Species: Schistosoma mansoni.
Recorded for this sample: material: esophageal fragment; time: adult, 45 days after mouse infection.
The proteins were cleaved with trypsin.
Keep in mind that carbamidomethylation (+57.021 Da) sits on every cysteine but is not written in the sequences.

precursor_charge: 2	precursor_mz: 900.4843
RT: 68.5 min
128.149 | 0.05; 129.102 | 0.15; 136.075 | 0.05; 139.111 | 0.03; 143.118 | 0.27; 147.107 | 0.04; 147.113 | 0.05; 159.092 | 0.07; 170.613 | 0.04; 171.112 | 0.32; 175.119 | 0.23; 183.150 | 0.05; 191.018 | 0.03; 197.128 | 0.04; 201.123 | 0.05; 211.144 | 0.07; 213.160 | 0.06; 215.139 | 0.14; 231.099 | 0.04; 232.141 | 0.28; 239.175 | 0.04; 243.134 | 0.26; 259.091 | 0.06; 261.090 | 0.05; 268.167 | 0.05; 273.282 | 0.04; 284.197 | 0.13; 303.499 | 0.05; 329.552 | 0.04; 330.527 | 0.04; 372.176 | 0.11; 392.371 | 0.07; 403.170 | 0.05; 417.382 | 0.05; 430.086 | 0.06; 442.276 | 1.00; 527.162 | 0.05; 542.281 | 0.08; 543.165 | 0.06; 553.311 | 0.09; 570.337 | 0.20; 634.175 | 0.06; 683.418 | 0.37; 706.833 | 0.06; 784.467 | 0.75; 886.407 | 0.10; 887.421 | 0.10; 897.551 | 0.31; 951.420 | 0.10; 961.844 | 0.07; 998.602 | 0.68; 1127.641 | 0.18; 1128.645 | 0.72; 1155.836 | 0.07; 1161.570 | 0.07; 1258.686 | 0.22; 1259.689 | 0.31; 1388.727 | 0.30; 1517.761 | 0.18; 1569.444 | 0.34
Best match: AVLEEMETITLQPIGR
How sure: 0.99
Modified residues: none | Elemental formula: C78H134N20O26S | Error: +2.3 ppm | Bonds covered: 12 of 15 | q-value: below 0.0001 | Observed mass: 1798.954 Da | Stretches of unproven order: A1-V2, P13-I14
Identified fragments:
mz,ion
143.118,a2
171.112,b2
175.119,y1
183.150,internal PI-28
197.128,internal TI-18
211.144,internal PI
213.160,internal VL
215.139,internal TI
231.099,internal ET
232.141,y2
243.134,internal LE
259.091,internal EE
261.090,internal EM
268.167,internal PIG
284.197,b3
372.176,internal LEE
442.276,y4
542.281,b5
553.311,y5-17
570.337,y5
683.418,y6
784.467,y7
897.551,y8
998.602,y9
1127.641,y10
1258.686,y11
1259.689,y11 13C